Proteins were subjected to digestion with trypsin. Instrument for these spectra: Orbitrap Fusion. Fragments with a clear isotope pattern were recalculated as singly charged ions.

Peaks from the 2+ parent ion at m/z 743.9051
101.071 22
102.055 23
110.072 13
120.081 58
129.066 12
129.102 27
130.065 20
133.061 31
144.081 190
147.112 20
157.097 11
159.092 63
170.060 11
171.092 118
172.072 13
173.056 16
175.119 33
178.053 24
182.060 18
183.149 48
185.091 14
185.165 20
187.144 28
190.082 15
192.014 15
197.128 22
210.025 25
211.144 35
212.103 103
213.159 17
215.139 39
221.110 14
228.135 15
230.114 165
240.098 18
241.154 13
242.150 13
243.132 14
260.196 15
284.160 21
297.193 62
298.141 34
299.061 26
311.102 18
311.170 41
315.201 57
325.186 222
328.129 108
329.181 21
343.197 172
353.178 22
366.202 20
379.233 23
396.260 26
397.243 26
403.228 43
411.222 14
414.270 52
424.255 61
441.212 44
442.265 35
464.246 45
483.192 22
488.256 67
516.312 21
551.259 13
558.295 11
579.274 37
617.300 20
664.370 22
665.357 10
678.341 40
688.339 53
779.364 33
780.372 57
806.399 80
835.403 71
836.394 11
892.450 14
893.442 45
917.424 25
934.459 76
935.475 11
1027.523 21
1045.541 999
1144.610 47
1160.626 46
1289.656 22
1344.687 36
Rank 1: GATLVPLFAEGQQR
Estimated confidence: 99%
Not ruled out: none found
Precursor error: +1.1 ppm | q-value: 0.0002 | Neutral mass: 1485.796 Da | Residues the ladder does not order: G1-A2, P6-L7, G11-Q13
Fragment annotation: 175.119 = y1, 488.256 = y4, 617.300 = y5, 688.339 = y6, 835.403 = y7, 1045.541 = y9, 1144.610 = y10, 129.066 = b2, 230.114 = b3, 343.197 = b4, 442.265 = b5, 1027.523 = y9-H2O, 212.103 = b3-H2O, 325.186 = b4-H2O, 424.255 = b5-H2O, 101.071 = a2, 315.201 = a4, 414.270 = a5, 183.149 = internal PL-CO, 185.165 = internal LV-CO, 187.144 = internal TL-CO, 197.128 = internal VP, 211.144 = internal PL, 213.159 = internal LV, 215.139 = internal TL, 558.295 = internal PLFAE, 102.055 = imm. E, 120.081 = imm. F